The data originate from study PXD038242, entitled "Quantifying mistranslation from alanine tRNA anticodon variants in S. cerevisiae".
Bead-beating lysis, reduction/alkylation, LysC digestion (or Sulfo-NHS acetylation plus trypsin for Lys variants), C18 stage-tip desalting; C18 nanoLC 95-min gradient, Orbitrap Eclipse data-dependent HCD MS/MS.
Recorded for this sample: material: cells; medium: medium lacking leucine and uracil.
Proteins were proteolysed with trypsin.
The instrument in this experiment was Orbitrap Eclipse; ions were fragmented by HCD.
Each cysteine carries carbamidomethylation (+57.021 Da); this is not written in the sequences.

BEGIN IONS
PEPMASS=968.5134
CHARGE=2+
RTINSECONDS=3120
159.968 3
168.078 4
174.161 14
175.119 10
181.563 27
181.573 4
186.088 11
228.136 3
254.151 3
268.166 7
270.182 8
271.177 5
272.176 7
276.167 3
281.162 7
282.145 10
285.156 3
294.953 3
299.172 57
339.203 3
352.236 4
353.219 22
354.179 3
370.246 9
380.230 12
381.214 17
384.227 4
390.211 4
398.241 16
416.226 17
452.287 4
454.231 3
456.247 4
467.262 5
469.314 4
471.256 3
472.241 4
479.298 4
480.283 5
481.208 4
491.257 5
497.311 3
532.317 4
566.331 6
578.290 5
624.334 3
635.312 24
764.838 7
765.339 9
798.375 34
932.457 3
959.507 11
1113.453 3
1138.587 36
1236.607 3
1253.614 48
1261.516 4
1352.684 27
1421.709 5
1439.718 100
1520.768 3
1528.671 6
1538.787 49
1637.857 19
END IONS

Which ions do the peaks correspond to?
* 175.119 = y1 +R
* 276.167 = y2 +T
* 390.211 = y3 +N
* 491.257 = y4 +T
* 578.290 = y5 +S
* 635.312 = y6 +G
* 798.375 = y7 +Y
* 1138.587 = y9 +K[+42.0106]K[+42.0106]
* 1253.614 = y10 +D
* 1352.684 = y11 +V
* 1439.718 = y12 +S
* 1538.787 = y13 +V
* 1637.857 = y14 +V
* 186.088 = b2 +QG
* 299.172 = b3 +L
* 398.241 = b4 +V
* 497.311 = b5 +V
* 1421.709 = y12-18
* 1520.768 = y13-18
* 168.078 = b2-18
* 281.162 = b3-18
* 282.145 = b3-17
* 380.230 = b4-18
* 381.214 = b4-17
* 479.298 = b5-18
* 480.283 = b5-17
* 566.331 = b6-18
* 271.177 = a3
* 370.246 = a4
* 469.314 = a5
* 959.507 = prec-18^2+
* 270.182 = internal GLV
* 456.247 = internal DK[+42.0106]K[+42.0106]
* 472.241 = internal SVDK[+42.0106]

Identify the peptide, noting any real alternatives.
QGLVVSVDK[+42.0106]K[+42.0106]YGSTNTR (90%)

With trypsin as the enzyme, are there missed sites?
No missed sites.

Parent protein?
Multiprotein-bridging factor 1 (MBF1, O14467), residues 38 to 54.

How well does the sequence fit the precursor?
Computed m/z 968.5104, giving +3.1 ppm error.

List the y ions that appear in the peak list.
y1, y2, y3, y4, y5, y6, y7, y9, y10, y11, y12, y13 and y14.